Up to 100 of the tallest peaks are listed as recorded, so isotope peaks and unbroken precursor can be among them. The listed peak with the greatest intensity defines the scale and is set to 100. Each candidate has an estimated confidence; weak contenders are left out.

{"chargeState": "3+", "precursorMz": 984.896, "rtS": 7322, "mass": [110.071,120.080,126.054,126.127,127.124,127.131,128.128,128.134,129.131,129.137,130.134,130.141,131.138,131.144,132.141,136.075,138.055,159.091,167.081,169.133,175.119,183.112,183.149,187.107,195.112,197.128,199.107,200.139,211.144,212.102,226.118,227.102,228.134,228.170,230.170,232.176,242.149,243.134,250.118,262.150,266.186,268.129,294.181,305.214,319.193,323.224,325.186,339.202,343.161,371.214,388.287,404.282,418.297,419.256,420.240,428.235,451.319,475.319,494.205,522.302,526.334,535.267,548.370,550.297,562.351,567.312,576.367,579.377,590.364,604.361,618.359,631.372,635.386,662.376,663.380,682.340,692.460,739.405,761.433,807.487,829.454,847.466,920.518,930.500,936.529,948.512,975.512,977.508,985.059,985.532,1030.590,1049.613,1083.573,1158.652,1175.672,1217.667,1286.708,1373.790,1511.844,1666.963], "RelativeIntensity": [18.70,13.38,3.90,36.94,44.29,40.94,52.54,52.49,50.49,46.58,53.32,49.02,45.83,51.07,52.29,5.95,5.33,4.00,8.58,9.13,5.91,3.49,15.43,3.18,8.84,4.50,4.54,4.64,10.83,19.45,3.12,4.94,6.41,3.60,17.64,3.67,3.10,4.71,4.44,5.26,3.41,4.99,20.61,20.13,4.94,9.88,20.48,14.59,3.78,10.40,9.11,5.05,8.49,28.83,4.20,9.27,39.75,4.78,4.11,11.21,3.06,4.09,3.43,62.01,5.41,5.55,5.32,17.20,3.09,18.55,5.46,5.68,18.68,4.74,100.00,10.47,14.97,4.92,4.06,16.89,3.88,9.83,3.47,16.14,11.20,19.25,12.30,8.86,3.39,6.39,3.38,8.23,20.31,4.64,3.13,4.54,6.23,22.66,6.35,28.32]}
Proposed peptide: [TMTpro]-NMLPSTPLQPPVPNLLEDIQK[TMTpro] (confidence 99%)
Calculated mass: 2951.6651 Da | Backbone bonds with an ion: 14 of 20 | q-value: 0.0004 | Order not fixed by the main ion series: P4-S5, P7-L8, P10-V12, P13-L15
Peaks accounted for:
reporter ion: 126.127
reporter ion: 127.124
reporter ion: 127.131
reporter ion: 128.128
reporter ion: 128.134
reporter ion: 129.131
reporter ion: 129.137
reporter ion: 130.134
reporter ion: 130.141
reporter ion: 131.138
reporter ion: 131.144
reporter ion: 132.141
PV-CO internal: 169.133
LP-CO internal: 183.149
PP internal: 195.112
PV internal: 197.128
TP internal: 199.107
NL-CO internal: 200.139
LP internal: 211.144
PN internal: 212.102
QP internal: 226.118
NL internal: 228.134
LQ internal: 242.149
LE internal: 243.134
PPV internal: 294.181
cleaved tag: 305.214
PNL internal: 325.186
PLQ internal: 339.202
b1: 419.256
y1: 451.319
a2: 522.302
b2: 550.297
y2-NH3: 562.351
PNLLE internal: 567.312
y2: 579.377
PPVPNL internal: 618.359
a3: 635.386
b3: 663.380
PNLLED internal: 682.340
y3: 692.460
y4: 807.487
b5-H2O: 829.454
b5: 847.466
a6: 920.518
b6-H2O: 930.500
y5: 936.529
b6: 948.512
y6: 1049.613
b8: 1158.652
b9: 1286.708
y9: 1373.790
y12: 1666.963

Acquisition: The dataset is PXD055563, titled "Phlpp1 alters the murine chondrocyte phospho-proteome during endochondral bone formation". The sample was taken from Mus musculus. Conditions of this sample: material: chondrocytes; extract: total protein (unenriched); fraction: 01. The digest was prepared with trypsin. What were the spectra measured on? Orbitrap Fusion Lumos.